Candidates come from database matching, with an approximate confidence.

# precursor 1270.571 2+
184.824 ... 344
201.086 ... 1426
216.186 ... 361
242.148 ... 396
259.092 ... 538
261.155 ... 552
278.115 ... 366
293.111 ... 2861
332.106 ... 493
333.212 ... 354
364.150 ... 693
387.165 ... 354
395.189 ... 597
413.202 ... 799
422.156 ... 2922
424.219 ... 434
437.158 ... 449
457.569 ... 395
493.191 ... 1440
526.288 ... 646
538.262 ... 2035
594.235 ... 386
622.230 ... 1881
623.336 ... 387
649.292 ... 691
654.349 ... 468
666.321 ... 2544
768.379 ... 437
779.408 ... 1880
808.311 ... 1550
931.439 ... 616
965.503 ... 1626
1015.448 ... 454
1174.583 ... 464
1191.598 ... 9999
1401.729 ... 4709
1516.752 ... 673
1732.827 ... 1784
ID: AEYEEWSEDPIPESVIQNYNK
How sure: 99%
Elemental formula: C113H162N26O41 | Calculated monoisotopic mass: 2539.1391 Da | Explained intensity: 90% | Stretches of unproven order: A1-E2, S7-E8, P10-I11, P12-E13, S14-V15, N20-K21
Ion assignments: 1191.60 [y_10]; 1401.73 [y_12]; 422.16 [internal-EYE]; 293.11 [internal-EY]; 666.32 [y_5]; 538.26 [y_4]; 622.23 [b_5]; 779.41 [y_6]; 1732.83 [y_15]; 965.50 [y_8]; 808.31 [b_6]; 493.19 [b_4]; 201.09 [b_2]; 413.20 [internal-PESV]; 364.15 [b_3]; 649.29 [y_5-NH3]; 1516.75 [y_13]; 526.29 [internal-PESVI]; 261.16 [y_2]; 259.09 [internal-EE]; 332.11 [internal-SED]; 1174.58 [y_10-NH3]; 424.22 [y_3]; 242.15 [internal-IQ]; 623.34 [internal-PIPESV]; 594.24 [a_5]; 278.12 [internal-NY]

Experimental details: The sample originates from Homo sapiens. Recorded for this sample: clinical group: rheumatoid arthritis; material: CD19+ B cells; treatment: tocilizumab; time: 4 months; method: LC-MS/MS Q Exactive. Fragmented using HCD.